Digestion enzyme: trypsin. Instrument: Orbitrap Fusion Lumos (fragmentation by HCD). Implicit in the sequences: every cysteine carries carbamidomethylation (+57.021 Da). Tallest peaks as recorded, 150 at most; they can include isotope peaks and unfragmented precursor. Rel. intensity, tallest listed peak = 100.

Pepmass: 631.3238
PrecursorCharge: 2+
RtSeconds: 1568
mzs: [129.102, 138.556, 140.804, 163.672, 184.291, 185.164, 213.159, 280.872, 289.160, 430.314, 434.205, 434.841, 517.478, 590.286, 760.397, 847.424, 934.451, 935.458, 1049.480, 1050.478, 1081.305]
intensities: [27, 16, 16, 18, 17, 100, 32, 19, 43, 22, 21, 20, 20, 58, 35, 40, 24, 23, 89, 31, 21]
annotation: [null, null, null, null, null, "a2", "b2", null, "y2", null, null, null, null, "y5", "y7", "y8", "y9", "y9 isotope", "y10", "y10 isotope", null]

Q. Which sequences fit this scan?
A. LVDSSGLSVDNR (confidence 0.99)

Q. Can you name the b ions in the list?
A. b2.